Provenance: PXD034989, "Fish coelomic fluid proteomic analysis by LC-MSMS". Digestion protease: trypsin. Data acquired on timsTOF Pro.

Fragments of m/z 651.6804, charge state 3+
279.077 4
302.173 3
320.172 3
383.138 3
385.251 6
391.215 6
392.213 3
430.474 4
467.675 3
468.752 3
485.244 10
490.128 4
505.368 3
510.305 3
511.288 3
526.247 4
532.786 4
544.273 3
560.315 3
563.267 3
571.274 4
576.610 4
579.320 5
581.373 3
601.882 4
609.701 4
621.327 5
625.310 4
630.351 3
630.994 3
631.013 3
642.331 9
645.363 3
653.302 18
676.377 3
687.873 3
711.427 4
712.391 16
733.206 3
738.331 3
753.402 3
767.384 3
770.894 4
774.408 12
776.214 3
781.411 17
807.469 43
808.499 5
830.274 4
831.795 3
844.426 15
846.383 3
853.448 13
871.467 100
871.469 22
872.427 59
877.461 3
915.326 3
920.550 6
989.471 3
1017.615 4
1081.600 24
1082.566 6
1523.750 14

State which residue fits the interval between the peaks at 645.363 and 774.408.
Observed 129.045, residue mass 129.043, matched to glutamate (E).

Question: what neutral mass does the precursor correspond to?
It is 1952.019 Da, since (m/z − 1.00728) × 3 gives that value.

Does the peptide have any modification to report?
Yes; carbamidomethylation on C8 and oxidation on M13.

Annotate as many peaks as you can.
mz,ion
385.251,y3
645.363,y5
774.408,y6
871.469,y7
1081.600,y9
621.327,y10++
1523.750,y13
302.173,b3
712.391,b7
872.427,b8
485.244,b9++
1082.566,b10
581.373,y5-CH4SO
807.469,y7-CH4SO
853.448,y7-H2O
920.550,y8-CH4SO
532.786,b10-H2O++
844.426,a8
653.302,internal PGQC(+57.02)PL

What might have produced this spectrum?
1. TTVKPGQC(+57.02)PLPEM(+15.99)IPLR | 0.99

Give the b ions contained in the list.
b3, b7, b8, b9 and b10.